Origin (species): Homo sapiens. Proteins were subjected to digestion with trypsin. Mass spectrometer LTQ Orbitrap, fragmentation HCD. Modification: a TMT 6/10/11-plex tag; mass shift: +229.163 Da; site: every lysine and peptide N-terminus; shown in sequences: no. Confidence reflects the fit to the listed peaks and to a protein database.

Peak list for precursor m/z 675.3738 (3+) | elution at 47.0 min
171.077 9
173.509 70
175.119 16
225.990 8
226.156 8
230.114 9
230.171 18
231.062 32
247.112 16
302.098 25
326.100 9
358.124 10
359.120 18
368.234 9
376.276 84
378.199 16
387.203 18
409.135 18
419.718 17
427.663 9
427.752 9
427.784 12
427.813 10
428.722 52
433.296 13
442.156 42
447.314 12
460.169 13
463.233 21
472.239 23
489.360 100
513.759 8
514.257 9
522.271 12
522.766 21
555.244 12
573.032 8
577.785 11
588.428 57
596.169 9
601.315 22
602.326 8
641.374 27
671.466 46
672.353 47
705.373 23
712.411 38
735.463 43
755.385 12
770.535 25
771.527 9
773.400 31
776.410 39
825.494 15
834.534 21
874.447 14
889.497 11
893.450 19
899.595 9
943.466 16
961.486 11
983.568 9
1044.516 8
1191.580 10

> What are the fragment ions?
230.114 -> int GAT | 230.171 -> intact tag | 368.234 -> y4²⁺ | 376.276 -> y1 | 489.360 -> y2 | 588.428 -> y3 | 601.315 -> b5 | 671.466 -> y4-CH4SO | 672.353 -> b6 | 712.411 -> y11²⁺ | 735.463 -> y4 | 755.385 -> b7-H2O | 770.535 -> y5-CH4SO | 773.400 -> b7 | 834.534 -> y5 | 874.447 -> b8 | 943.466 -> b9-H2O | 961.486 -> b9 | 1044.516 -> b10-H2O

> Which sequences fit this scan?
- AEGGGATTSTQVM[Oxidation]VIK (firm)

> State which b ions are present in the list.
b5, b6, b7, b8 and b9.